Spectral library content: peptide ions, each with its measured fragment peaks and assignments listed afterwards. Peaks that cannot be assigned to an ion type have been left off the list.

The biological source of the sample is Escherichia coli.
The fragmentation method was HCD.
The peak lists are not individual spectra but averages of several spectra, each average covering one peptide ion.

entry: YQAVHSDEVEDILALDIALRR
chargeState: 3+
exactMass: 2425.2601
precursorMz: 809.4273
mz: [171.113,175.119,199.181,227.176,275.103,292.129,314.717,363.167,462.236,577.377,599.297,628.428,712.387,803.759,813.468,870.980,914.497,974.515,983.026,1032.561,1068.078,1117.581]
abundance: [11,44,23,20,10,59,37,64,9,17,11,17,18,12,19,18,78,16,100,28,50,12]
assignment: ["internal AV","y1","internal IL-CO","internal IL","b2-NH3","b2","y5(2+)","b3","b4","y10(2+)","b5","y5","y19(3+)","parent-NH3(3+)","y14(2+)","y15(2+)","y16(2+)","y17-NH3(2+)","y17(2+)","y18(2+)","y19(2+)","b20-H2O(2+)"]
ID confidence: very strong, 99%

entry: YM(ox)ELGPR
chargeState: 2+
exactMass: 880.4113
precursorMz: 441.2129
mz: [102.055,112.087,136.076,155.082,158.092,175.119,247.108,255.145,272.172,277.086,311.106,312.167,329.193,376.150,409.214,553.309,571.320,654.357,718.355]
abundance: [5,3,100,3,4,20,16,8,4,2,8,10,22,3,12,7,49,23,11]
assignment: ["immonium E","immonium R-NH3","immonium Y","internal GP","y1-NH3","y1","b2-CH4SO","y2-NH3","y2","internal M(ox)E","b2","y3-NH3","y3","b3-CH4SO","parent-CH4SO(2+)","y5-H2O","y5","y6-CH4SO","y6"]
ID confidence: very strong, 99%

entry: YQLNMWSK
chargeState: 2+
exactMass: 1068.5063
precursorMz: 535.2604
mz: [101.071,129.102,130.086,136.076,147.113,159.091,234.145,275.102,292.128,359.174,388.186,420.223,444.722,551.264,665.306,666.320,778.390,889.423,906.450]
abundance: [26,13,5,100,10,6,9,6,16,6,3,11,3,5,8,4,21,9,3]
assignment: ["immonium Q","y1-H2O","y1-NH3","immonium Y","y1","immonium W","y2","b2-NH3","b2","internal LNM","b3-NH3","y3","y7-H2O(2+)","y4","y5","y5 13C","y6","y7-NH3","y7"]
ID confidence: very strong, 99%

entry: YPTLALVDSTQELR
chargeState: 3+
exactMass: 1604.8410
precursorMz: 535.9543
mz: [136.075,175.118,215.102,288.202,383.228,417.245,496.312,528.279,545.301,546.294,631.381,646.351,659.372,733.380,848.405]
abundance: [57,73,21,63,38,49,32,45,97,65,36,47,65,60,100]
assignment: ["immonium Y","y1","internal VD","y2","internal PTLA","y3","internal PTLAL","b5-H2O","y4","b5","a6","y5","b6","y6","y7"]
ID confidence: very strong, 99%

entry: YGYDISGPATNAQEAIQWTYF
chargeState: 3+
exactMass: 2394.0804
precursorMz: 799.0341
mz: [166.088,221.094,226.120,313.189,336.121,398.184,416.197,449.206,499.186,584.274,612.268,699.301,726.322,738.315,756.326,924.416,925.433,1007.469,1025.481,1139.525,1210.553,1521.653,1538.695,1651.764]
abundance: [100,17,11,14,15,36,13,15,52,37,35,18,11,12,20,20,11,14,18,15,17,12,24,12]
assignment: ["y1","b2","internal GPA","internal AIQ","internal GYD","internal QWT-H2O","internal QWT","internal GYDI","b4","a5","b5","b6","y5-H2O","b7-H2O","b7","b9","b9 13C","b10-H2O","b10","b11","b12","b15-NH3","b15","b16"]
ID confidence: very strong, 99%

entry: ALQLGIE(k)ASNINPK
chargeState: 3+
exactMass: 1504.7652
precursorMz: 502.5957
mz: [101.071,129.102,130.087,147.113,157.134,185.129,226.156,244.166,358.208,531.743,540.754,588.289,588.779,597.294,652.323,652.816,661.327,1005.466,1035.483]
abundance: [37,50,28,46,100,18,18,82,14,24,27,20,30,32,24,41,21,13,17]
assignment: ["immonium Q","y1-H2O","y1-NH3","y1","a2","b2","y2-H2O","y2","y3","y10-H2O(2+)","y10(2+)","y11-H2O(2+)","y11-NH3(2+)","y11(2+)","y12-H2O(2+)","y12-NH3(2+)","y12(2+)","y9-H2O","b10"]
ID confidence: very strong, 99%